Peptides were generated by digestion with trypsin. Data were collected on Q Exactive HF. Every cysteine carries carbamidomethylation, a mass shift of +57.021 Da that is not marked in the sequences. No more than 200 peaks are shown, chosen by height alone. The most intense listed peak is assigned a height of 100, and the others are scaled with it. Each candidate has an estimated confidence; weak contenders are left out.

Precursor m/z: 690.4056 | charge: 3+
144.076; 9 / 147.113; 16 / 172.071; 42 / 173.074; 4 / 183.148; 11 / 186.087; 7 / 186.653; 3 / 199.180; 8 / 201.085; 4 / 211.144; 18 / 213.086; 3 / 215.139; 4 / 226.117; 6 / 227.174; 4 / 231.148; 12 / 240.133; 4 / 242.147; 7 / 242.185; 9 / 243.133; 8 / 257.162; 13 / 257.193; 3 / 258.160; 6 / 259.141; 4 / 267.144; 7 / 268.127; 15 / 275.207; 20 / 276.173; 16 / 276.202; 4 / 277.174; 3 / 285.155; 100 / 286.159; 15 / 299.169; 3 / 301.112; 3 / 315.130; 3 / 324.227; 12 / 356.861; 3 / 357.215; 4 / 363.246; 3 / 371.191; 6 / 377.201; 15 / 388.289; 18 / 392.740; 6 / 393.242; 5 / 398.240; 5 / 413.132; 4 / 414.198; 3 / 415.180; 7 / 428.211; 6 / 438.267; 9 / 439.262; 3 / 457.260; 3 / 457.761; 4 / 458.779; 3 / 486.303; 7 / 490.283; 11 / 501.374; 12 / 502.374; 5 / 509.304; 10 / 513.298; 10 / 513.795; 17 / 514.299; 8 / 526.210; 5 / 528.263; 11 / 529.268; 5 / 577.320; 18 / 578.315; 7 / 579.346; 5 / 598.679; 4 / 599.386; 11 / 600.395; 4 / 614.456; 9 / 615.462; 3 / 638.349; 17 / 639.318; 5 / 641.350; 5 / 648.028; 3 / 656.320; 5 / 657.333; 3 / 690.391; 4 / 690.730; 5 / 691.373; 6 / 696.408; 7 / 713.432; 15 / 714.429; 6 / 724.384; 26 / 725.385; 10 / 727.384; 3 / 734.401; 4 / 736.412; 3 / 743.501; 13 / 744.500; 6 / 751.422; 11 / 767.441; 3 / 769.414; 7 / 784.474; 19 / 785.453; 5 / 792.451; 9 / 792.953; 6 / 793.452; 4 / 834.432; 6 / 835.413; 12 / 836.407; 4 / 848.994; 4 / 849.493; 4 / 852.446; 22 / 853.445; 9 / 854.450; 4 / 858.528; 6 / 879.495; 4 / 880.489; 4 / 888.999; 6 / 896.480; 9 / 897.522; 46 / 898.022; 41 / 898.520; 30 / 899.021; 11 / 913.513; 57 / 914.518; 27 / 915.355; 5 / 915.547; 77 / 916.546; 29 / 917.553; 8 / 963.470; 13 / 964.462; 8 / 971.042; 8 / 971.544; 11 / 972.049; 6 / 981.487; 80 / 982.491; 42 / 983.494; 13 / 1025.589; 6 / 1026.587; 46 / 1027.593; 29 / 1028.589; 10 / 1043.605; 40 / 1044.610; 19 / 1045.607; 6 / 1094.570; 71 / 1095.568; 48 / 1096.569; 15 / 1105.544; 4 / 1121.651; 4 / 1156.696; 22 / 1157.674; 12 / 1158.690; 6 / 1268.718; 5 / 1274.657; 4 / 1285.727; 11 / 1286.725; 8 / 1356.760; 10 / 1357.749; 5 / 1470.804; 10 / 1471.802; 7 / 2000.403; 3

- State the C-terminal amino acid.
  It is lysine (K).

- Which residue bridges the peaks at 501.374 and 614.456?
  The observed gap, 113.082, agrees with the residue mass of leucine or isoleucine (L/I), 113.084.

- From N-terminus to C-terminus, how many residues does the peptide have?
  Its length is 18 residues.

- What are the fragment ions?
  y_1 147.113; PL-CO internal 183.148; NA internal 186.087; LL-CO internal 199.180; AE internal 201.085; PL internal 211.144; EI-CO internal 215.139; LL internal 227.174; IQ internal 242.147; IK internal 242.185; EI internal 243.133; b_2-H2O 258.160; b_2-NH3 259.141; y_2 275.207; b_2 276.173; b_2 M+1 277.174; LNA internal 299.169; QGD internal 301.112; NAE internal 315.130; PLL internal 324.227; b_6++ 357.215; y_6-H2O++ 363.246; EIQ internal 371.191; y_3 388.289; b_7++ 392.740; b_7++ M+1 393.242; IQGD internal 414.198; GDEL internal 415.180; LNAE internal 428.211; PLLN internal 438.267; b_8++ 457.260; b_4 486.303; y_4 501.374; y_4 M+1 502.374; PLLNA internal 509.304; y_9-H2O++ 513.298; b_9++ 513.795; b_9++ M+1 514.299; y_16+++ 598.679; b_5 599.386; b_5 M+1 600.395; y_5 614.456; y_5 M+1 615.462; PLLNAE internal 638.349; b_6-NH3 696.408; b_6 713.432; b_6 M+1 714.429; y_13-NH3++ 727.384; y_6 743.501; y_6 M+1 744.500; b_7-NH3 767.441; b_7 784.474; y_14++ 792.451; y_14++ M+1 792.953; y_14++ M+2 793.452; y_15++ 848.994; y_15++ M+1 849.493; y_7 858.528; b_16-H2O++ 888.999; b_8-NH3 896.480; y_16++ 897.522; y_16++ M+1 898.022; y_16++ M+2 898.520; y_16++ M+3 899.021; b_8 913.513; b_8 M+1 914.518; y_8 915.547; y_8 M+1 916.546; y_8 M+2 917.553; y_17++ 971.042; y_17++ M+1 971.544; y_17++ M+2 972.049; y_9-H2O 1025.589; b_9 1026.587; b_9 M+1 1027.593; b_9 M+2 1028.589; y_9 1043.605; y_9 M+1 1044.610; y_9 M+2 1045.607; y_10 1156.696; y_11-NH3 1268.718; y_11 1285.727; y_11 M+1 1286.725; y_12 1356.760; y_13 1470.804; y_13 M+1 1471.802

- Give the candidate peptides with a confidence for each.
  KFPLLNAEIQGDELIIKK, 99%